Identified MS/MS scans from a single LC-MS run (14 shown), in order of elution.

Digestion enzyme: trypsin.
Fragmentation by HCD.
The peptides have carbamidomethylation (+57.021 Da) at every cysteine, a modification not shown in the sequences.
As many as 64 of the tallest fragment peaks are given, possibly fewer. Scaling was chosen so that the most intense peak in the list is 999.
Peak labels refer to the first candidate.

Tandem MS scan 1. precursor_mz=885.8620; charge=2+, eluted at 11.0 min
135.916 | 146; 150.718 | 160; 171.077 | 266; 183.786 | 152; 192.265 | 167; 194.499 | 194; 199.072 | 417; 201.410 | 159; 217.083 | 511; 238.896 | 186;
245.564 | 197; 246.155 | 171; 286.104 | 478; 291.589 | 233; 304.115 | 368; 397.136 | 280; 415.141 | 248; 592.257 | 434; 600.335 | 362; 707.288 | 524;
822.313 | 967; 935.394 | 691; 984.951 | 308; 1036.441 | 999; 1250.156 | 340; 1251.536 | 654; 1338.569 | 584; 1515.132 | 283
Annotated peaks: 592.257 y5 | 707.288 y6 | 822.313 y7 | 935.394 y8 | 1036.441 y9 | 1251.536 y11 | 1338.569 y12 | 217.083 b2 | 304.115 b3 | 199.072 b2-18 | 286.104 b3-18 | 415.141 b4-18
Candidate: ESSESSQTIDDNDSEK (99%)
Chemical formula: C67H107N19O37 | Calculated monoisotopic mass: 1769.7075 Da | Explained intensity: 66%

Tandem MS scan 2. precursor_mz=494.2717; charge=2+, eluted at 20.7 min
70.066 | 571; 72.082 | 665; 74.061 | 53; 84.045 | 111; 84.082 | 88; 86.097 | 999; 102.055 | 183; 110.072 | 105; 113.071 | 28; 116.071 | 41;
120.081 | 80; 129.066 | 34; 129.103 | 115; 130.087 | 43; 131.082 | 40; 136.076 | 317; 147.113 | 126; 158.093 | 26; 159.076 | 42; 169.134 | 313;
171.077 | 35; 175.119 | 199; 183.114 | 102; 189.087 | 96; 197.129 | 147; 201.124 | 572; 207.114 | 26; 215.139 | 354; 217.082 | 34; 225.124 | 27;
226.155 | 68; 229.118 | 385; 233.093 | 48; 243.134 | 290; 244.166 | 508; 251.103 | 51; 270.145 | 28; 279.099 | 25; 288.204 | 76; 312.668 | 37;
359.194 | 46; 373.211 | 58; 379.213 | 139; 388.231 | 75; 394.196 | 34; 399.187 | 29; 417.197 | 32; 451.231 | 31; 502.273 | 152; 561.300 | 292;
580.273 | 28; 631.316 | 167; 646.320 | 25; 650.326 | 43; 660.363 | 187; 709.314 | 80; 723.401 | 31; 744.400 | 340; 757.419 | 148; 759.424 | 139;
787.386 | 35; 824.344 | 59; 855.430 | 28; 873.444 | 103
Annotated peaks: 147.113 y1 | 244.166 y2 | 359.194 y3 | 759.424 y7 | 229.118 b2 | 129.103 y1-18 | 130.087 y1-17 | 226.155 y2-18 | 201.124 a2 | 171.077 internal ST-18 | 189.087 internal ST | 197.129 internal TI-18 | 215.139 internal TI | 417.197 internal EVST | 70.066 imm P | 72.082 imm V | 74.061 imm T | 84.045 imm E-18 | 84.082 imm K-17 | 86.097 imm L/I | 102.055 imm E
Candidate: VEVSTIDPK (99%)
Chemical formula: C43H74N10O16 | Calculated monoisotopic mass: 986.5284 Da | Explained intensity: 57%

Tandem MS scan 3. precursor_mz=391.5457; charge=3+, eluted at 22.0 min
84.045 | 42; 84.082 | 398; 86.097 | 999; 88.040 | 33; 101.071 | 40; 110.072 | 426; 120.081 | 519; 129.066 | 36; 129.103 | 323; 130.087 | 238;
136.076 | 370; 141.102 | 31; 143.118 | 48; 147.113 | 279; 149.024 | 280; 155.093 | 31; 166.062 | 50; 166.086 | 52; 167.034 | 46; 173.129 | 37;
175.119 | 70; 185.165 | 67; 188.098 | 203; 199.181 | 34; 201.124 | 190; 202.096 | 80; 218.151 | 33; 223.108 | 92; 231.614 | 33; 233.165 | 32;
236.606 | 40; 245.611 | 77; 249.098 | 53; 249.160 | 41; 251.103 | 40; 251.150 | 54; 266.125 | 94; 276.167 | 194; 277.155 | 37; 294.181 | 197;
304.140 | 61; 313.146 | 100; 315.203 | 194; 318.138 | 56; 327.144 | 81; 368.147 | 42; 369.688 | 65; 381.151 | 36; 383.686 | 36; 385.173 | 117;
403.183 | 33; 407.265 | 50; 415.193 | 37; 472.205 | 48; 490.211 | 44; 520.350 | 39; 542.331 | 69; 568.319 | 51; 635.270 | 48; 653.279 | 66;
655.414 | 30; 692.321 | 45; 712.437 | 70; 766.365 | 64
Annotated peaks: 147.113 y1 | 294.181 y2 | 407.265 y3 | 520.350 y4 | 266.125 b2 | 403.183 b3 | 202.096 b3(2+) | 490.211 b4 | 245.611 b4(2+) | 653.279 b5 | 327.144 b5(2+) | 766.365 b6 | 383.686 b6(2+) | 129.103 y1-18 | 130.087 y1-17 | 277.155 y2-17 | 249.098 b2-17 | 385.173 b3-18 | 472.205 b4-18 | 236.606 b4-18(2+) | 635.270 b5-18 | 318.138 b5-18(2+) | 223.108 internal SY-28 | 251.103 internal SY | 84.045 imm Q-17 | 84.082 imm K-17 | 86.097 imm L/I | 101.071 imm Q | 110.072 imm H | 120.081 imm F | 136.076 imm Y
Candidate: HQHSYIIFK (99%)
Chemical formula: C56H81N15O13 | Calculated monoisotopic mass: 1171.6138 Da | Explained intensity: 68%
Probable co-eluting peptide: AGLNLPAK, 2+, precursor 392.24. Ions: 129.066 b2 | 218.151 y2 | 315.203 y3 | 542.331 y5 | 655.414 y6 | 712.437 y7

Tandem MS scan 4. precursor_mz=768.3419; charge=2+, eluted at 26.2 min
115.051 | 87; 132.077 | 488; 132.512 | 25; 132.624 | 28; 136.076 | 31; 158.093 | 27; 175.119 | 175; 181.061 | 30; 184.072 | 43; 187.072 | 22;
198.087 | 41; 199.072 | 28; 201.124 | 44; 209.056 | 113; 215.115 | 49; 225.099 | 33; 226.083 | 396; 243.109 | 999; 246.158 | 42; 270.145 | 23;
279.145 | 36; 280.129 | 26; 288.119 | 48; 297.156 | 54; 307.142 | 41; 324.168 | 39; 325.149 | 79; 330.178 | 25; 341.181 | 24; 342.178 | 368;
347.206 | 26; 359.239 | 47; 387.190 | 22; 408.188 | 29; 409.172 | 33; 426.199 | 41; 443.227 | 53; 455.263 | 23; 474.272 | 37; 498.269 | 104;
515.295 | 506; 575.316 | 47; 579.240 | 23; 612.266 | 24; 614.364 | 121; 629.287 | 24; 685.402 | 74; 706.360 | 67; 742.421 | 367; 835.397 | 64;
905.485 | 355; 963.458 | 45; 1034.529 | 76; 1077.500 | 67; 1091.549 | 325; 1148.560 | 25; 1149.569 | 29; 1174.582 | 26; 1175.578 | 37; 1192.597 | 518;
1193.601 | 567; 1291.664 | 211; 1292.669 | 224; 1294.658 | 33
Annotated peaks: 175.119 y1 | 359.239 y3 | 474.272 y4 | 575.316 y5 | 706.360 y6 | 835.397 y7 | 963.458 y8 | 1077.500 y9 | 158.093 y1-17 | 199.072 b2-18
Candidate: DTNQNQEMTDAIR (90%)
Chemical formula: C59H98N20O26S | Calculated monoisotopic mass: 1534.6682 Da | Explained intensity: 8%

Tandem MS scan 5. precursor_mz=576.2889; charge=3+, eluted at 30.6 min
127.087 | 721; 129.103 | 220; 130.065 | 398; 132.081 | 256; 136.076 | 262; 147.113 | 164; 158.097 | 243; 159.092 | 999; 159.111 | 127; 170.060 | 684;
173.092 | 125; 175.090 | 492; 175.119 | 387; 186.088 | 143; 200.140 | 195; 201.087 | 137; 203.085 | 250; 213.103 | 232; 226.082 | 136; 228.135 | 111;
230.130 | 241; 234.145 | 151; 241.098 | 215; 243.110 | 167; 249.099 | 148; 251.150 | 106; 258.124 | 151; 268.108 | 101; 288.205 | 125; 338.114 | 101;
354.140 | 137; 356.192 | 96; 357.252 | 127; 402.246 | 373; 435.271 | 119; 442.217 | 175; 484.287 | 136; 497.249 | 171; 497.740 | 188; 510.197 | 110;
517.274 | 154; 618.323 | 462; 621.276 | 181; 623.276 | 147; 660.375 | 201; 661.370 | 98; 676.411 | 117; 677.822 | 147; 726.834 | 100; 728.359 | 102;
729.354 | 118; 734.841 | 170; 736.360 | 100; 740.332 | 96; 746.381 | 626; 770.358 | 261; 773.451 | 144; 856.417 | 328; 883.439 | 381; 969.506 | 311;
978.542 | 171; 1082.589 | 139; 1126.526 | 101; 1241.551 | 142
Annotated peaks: 147.113 y1 | 234.145 y2 | 484.287 y4 | 856.417 y7 | 969.506 y8 | 1082.589 y9 | 203.085 b2 | 129.103 y1-18 | 175.090 a2
Candidate: AMAENQLINEEHISK (90%)
Chemical formula: C72H119N21O26S | Calculated monoisotopic mass: 1725.8356 Da | Explained intensity: 15%
Probable co-eluting peptide: WANLDDQHQTDNLR, 3+, precursor 575.94. Ions: 175.119 y1 | 258.124 b2 | 288.205 y2 | 402.246 y3 | 517.274 y4 | 618.323 y5 | 746.381 y6 | 883.439 y7 | 1126.526 y9 | 1241.551 y10

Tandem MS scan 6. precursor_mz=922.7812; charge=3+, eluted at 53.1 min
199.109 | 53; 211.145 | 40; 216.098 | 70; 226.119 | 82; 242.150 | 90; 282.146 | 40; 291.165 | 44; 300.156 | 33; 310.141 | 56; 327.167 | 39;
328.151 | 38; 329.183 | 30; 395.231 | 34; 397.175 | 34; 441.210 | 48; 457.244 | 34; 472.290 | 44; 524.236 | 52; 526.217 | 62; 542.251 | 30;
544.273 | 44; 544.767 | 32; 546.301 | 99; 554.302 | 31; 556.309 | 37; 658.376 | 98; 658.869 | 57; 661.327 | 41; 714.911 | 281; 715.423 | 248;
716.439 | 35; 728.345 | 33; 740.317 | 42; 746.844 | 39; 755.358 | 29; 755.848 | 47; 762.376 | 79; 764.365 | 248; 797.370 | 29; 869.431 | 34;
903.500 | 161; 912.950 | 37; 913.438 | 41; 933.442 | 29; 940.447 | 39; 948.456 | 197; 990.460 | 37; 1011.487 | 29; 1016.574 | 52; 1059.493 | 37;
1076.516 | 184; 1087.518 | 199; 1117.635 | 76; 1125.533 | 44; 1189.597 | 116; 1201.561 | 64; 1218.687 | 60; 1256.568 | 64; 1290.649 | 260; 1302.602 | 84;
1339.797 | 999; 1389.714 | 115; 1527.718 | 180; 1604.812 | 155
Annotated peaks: 554.302 y4 | 933.442 y7 | 990.460 y8 | 1087.518 y9 | 544.273 y9(2+) | 1201.561 y10 | 1302.602 y11 | 1527.718 y13 | 764.365 y13(2+) | 869.431 y15(2+) | 912.950 y16(2+) | 948.456 y17(2+) | 542.251 b5 | 755.358 y13-18(2+) | 755.848 y13-17(2+) | 524.236 b5-18 | 740.317 b7-18 | 282.146 internal TPT-18 | 300.156 internal TPT | 310.141 internal PTE-18 | 327.167 internal PQT | 328.151 internal PTE | 395.231 internal SPIP | 441.210 internal PQTN
Candidate: [Acetyl]-ATPTESELASPIPQTNPGSYEELHR (90%)
Chemical formula: C119H184N32O44 | Calculated monoisotopic mass: 2765.3144 Da | Explained intensity: 29%
Probable co-eluting peptide: LQSQVTLQWTDGNTVR, 2+, precursor 923.48. Ions: 242.150 b2 | 329.183 b3 | 457.244 b4 | 546.301 y5 | 556.309 b5 | 661.327 y6 | 762.376 y7 | 1076.516 y9 | 1189.597 y10 | 1290.649 y11 | 1389.714 y12 | 1604.812 y14

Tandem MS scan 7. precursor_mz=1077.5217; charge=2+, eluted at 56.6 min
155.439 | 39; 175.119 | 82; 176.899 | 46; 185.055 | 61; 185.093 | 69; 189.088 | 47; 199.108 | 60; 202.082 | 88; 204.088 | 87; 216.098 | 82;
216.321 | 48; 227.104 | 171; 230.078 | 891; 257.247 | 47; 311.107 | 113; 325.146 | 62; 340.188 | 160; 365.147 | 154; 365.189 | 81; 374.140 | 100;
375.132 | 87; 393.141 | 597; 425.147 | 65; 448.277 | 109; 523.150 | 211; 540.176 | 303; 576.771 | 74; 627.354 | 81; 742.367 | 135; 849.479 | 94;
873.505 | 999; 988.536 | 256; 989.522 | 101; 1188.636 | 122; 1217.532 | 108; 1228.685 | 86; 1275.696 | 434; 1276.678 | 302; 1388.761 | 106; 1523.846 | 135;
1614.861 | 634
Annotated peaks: 448.277 y4 | 873.505 y8 | 988.536 y9 | 1388.761 y13 | 1614.861 y15 | 230.078 b2 | 393.141 b3 | 540.176 b4 | 375.132 b3-18 | 523.150 b4-17 | 1217.532 b11-64 | 202.082 a2 | 365.147 a3 | 185.093 internal PS | 189.088 internal ST | 199.108 internal PE-28 | 216.098 internal SQ | 227.104 internal PE | 311.107 internal YM[Oxidation] | 340.188 internal PEI | 374.140 internal M[Oxidation]PE | 425.147 internal NYM[Oxidation]
Candidate: DNYM[Oxidation]PEISTVDPSQLTSIK (99%)
Chemical formula: C92H148N22O35S | Calculated monoisotopic mass: 2153.0198 Da | Explained intensity: 72%

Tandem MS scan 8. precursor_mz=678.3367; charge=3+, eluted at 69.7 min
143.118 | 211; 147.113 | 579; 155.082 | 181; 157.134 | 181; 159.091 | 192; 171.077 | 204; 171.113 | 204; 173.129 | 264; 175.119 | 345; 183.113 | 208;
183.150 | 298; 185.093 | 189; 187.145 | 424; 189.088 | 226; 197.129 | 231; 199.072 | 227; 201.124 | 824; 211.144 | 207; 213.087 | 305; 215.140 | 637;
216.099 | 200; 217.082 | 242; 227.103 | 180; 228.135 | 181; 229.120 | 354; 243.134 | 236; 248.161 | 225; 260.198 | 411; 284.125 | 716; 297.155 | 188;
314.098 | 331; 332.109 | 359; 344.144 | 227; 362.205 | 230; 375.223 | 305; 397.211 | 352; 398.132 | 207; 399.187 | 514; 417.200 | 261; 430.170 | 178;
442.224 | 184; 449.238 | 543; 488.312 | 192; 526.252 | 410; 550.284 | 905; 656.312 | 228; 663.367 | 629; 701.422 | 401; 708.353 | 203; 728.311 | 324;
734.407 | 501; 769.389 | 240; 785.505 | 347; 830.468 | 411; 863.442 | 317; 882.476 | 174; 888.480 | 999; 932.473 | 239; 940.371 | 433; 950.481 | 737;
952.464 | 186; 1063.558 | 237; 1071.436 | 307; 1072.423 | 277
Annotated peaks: 147.113 y1 | 248.161 y2 | 362.205 y3 | 449.238 y4 | 550.284 y5 | 663.367 y6 | 734.407 y7 | 863.442 y8 | 950.481 y9 | 1063.558 y10 | 217.082 b2 | 332.109 b3 | 728.311 b7 | 932.473 y9-18 | 199.072 b2-18 | 314.098 b3-18 | 189.088 a2 | 284.125 internal PDA | 397.211 internal IPDA | 526.252 internal PDALE
Candidate: ESDIPDALELSEAITSNTK (99%)
Chemical formula: C85H141N21O36 | Calculated monoisotopic mass: 2031.9848 Da | Explained intensity: 39%

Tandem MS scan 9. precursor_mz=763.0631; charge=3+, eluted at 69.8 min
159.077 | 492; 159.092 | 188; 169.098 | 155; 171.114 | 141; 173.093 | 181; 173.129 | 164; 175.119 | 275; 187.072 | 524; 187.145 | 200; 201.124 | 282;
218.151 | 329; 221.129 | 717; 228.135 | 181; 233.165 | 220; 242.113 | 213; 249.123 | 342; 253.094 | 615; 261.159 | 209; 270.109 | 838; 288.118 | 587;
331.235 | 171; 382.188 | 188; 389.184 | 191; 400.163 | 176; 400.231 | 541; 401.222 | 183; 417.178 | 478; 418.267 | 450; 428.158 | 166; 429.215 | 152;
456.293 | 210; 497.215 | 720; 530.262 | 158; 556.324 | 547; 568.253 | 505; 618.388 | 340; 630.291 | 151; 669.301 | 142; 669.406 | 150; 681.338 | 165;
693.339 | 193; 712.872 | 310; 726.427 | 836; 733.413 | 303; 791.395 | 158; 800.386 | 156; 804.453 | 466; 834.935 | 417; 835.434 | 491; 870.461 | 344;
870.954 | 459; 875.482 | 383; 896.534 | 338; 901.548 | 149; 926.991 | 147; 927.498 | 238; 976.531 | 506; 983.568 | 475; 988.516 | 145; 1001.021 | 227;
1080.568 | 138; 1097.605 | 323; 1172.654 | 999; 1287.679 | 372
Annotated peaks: 218.151 y2 | 331.235 y3 | 418.267 y4 | 618.388 y6 | 733.413 y7 | 804.453 y8 | 875.482 y9 | 976.531 y10 | 1172.654 y12 | 1287.679 y13 | 712.872 y14(2+) | 834.935 y16(2+) | 870.461 y17(2+) | 926.991 y18(2+) | 187.072 b2 | 288.118 b3 | 201.124 y2-17 | 270.109 b3-18 | 417.178 b4-18 | 530.262 b5-18 | 159.077 a2 | 169.098 internal AP | 173.093 internal AT | 221.129 internal TF-28 | 233.165 internal FL-28 | 249.123 internal TF | 253.094 internal HD | 261.159 internal FL | 382.188 internal PFH | 400.163 internal FHD | 497.215 internal PFHD | 693.339 internal PFHDPV | 835.434 y16(2+) isotope | 870.954 y17(2+) isotope | 927.498 y18(2+) isotope
Candidate: DATFLAPFHDPVTAADSISLAK (99%)
Chemical formula: C104H159N25O33 | Calculated monoisotopic mass: 2286.1532 Da | Explained intensity: 65%

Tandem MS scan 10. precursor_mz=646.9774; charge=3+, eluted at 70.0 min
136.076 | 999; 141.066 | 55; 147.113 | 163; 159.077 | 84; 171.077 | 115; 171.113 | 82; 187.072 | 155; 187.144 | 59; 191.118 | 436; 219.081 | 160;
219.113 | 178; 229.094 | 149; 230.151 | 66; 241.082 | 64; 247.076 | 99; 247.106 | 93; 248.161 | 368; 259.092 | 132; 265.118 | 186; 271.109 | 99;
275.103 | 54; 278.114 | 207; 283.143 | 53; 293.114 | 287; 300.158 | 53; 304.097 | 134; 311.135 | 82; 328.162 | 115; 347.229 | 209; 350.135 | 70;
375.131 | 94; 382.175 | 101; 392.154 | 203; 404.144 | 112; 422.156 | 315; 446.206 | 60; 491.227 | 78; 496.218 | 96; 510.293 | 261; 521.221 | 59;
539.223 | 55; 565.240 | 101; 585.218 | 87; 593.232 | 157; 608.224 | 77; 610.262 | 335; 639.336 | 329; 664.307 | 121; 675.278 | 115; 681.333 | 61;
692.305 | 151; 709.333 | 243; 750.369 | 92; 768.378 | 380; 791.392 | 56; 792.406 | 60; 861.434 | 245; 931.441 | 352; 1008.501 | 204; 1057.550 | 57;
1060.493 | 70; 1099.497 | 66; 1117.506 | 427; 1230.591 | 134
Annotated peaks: 147.113 y1 | 248.161 y2 | 347.229 y3 | 510.293 y4 | 639.336 y5 | 768.378 y6 | 931.441 y7 | 1060.493 y8 | 1117.506 y9 | 1230.591 y10 | 219.113 b2 | 382.175 b3 | 496.218 b4 | 610.262 b5 | 709.333 b6 | 230.151 y2-18 | 750.369 y6-18 | 1099.497 y9-18 | 593.232 b5-17 | 692.305 b6-17 | 861.434 b8-18 | 191.118 a2 | 681.333 a6 | 159.077 internal GE-28 | 171.113 internal LG | 187.072 internal GE | 229.094 internal NN | 241.082 internal EE-18 | 259.092 internal EE | 265.118 internal EY-28 | 275.103 internal EY-18 | 278.114 internal YN | 293.114 internal EY | 300.158 internal LGE | 328.162 internal NNV | 350.135 internal GEY | 392.154 internal YNN | 404.144 internal EYE-18 | 422.156 internal EYE | 491.227 internal YNNV | 521.221 internal EEYV | 539.223 internal FYNN | 585.218 internal YEEY | 136.076 imm Y
Candidate: AFYNNVLGEYEEYVTK (99%)
Chemical formula: C90H127N19O29 | Calculated monoisotopic mass: 1937.9047 Da | Explained intensity: 82%

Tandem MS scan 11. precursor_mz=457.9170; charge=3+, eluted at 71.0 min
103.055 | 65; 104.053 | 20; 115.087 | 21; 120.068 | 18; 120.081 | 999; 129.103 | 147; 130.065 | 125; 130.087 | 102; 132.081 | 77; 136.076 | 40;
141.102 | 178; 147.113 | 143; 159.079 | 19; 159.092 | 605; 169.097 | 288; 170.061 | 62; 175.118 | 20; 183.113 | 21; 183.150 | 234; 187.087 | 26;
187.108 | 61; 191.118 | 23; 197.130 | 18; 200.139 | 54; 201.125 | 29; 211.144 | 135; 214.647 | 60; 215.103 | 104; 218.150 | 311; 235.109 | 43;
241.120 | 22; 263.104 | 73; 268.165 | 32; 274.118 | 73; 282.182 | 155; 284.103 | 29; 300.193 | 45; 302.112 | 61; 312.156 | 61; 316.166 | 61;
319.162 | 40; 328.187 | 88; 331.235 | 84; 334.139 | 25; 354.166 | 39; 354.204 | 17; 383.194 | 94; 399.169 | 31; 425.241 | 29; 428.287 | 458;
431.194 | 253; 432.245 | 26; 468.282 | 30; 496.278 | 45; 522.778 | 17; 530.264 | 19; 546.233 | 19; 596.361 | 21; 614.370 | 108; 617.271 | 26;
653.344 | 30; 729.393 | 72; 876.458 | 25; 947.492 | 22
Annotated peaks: 147.113 y1 | 218.150 y2 | 331.235 y3 | 428.287 y4 | 214.647 y4(2+) | 614.370 y5 | 729.393 y6 | 876.458 y7 | 947.492 y8 | 522.778 y9(2+) | 215.103 b2 | 328.187 b3 | 425.241 b4 | 496.278 b5 | 129.103 y1-18 | 130.087 y1-17 | 200.139 y2-18 | 201.125 y2-17 | 187.108 a2 | 300.193 a3 | 468.282 a5 | 141.102 internal PA-28 | 169.097 internal PA | 183.150 internal IP-28 | 211.144 internal IP | 235.109 internal FD-28 | 263.104 internal FD | 274.118 internal DW-28 | 282.182 internal IPA | 302.112 internal DW | 316.166 internal PAF | 334.139 internal AFD | 399.169 internal DWP | 431.194 internal PAFD | 546.233 internal FDWP | 617.271 internal PAFDW | 120.081 imm F | 159.092 imm W
Candidate: VDIPAFDWPIAK (99%)
Chemical formula: C67H98N14O17 | Calculated monoisotopic mass: 1370.7234 Da | Explained intensity: 84%

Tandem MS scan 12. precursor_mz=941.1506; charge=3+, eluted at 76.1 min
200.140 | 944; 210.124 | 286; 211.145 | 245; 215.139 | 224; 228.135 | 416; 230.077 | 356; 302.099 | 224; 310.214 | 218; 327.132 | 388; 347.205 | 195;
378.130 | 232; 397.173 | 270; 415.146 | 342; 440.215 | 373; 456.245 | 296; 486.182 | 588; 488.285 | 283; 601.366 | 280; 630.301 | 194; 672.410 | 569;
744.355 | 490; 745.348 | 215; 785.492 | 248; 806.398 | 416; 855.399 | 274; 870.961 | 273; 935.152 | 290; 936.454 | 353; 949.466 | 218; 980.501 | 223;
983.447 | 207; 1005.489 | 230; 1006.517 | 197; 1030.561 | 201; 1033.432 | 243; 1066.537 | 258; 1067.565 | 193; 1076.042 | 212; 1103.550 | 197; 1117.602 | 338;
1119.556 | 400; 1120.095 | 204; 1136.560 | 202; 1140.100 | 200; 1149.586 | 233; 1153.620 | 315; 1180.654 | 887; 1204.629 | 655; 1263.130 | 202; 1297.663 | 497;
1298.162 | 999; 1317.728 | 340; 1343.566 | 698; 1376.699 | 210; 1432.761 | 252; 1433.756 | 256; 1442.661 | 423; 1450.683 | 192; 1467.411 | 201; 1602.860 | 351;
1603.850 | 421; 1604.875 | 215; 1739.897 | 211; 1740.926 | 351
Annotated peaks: 488.285 y4 | 601.366 y5 | 672.410 y6 | 785.492 y7 | 1030.561 y9 | 1117.602 y10 | 1204.629 y11 | 1317.728 y12 | 1432.761 y13 | 1602.860 y15 | 1739.897 y16 | 1140.100 y21(2+) | 1297.663 y24(2+) | 228.135 b2 | 983.447 b9 | 210.124 b2-18 | 397.173 b4-17 | 630.301 b12-17(2+) | 744.355 b14-17(2+) | 200.140 a2 | 935.152 prec-18(3+) | 1298.162 y24(2+) isotope | 1433.756 y13 isotope | 1603.850 y15 isotope
Candidate: QVADEFGVHVHGIDLSSNMLAIALER (99%)
Chemical formula: C123H197N35O39S | Calculated monoisotopic mass: 2820.4229 Da | Explained intensity: 44%

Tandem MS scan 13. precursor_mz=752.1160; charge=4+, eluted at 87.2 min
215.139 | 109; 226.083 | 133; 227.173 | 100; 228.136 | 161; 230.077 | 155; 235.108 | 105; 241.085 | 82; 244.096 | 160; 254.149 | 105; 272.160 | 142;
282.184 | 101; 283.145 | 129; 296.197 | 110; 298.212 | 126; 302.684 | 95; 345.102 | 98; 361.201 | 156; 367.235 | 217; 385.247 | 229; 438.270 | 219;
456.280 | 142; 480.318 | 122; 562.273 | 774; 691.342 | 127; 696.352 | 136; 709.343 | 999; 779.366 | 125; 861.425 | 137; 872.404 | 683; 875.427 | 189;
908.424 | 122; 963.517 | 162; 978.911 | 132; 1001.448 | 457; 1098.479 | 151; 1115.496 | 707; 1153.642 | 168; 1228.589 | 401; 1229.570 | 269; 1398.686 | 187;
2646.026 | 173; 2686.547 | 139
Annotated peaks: 361.201 y2 | 562.273 y4 | 709.343 y5 | 872.404 y6 | 1001.448 y7 | 1115.496 y8 | 1228.589 y9 | 1398.686 y11 | 298.212 b3 | 385.247 b4 | 691.342 y5-18 | 1098.479 y8-17 | 367.235 b4-18 | 480.318 b5-18 | 228.136 internal LN | 230.077 internal DGG | 235.108 internal SF | 244.096 internal DQ | 254.149 internal SLA-18 | 272.160 internal SLA
Candidate: ALLSLATSSGSFDGGDQGLLNEYFSNWR (90%)
Chemical formula: C133H197N35O45 | Calculated monoisotopic mass: 3004.4203 Da | Explained intensity: 67%

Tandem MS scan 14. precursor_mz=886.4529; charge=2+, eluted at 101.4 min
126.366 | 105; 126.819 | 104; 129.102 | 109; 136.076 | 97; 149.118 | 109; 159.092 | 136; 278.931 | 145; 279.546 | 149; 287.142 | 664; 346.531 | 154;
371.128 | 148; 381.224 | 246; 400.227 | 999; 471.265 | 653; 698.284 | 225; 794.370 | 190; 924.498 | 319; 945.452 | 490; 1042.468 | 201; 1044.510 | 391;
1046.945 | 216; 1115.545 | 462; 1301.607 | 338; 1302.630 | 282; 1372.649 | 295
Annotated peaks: 381.224 y3 | 945.452 y8 | 1044.510 y9 | 1115.545 y10 | 1301.607 y11 | 1372.649 y12 | 287.142 b2 | 400.227 b3 | 471.265 b4 | 129.102 y1-18 | 159.092 imm W
Candidate: [Acetyl]-MIIAWAVSSFQDHPK (90%)
Chemical formula: C82H122N20O22S | Calculated monoisotopic mass: 1770.8763 Da | Explained intensity: 66%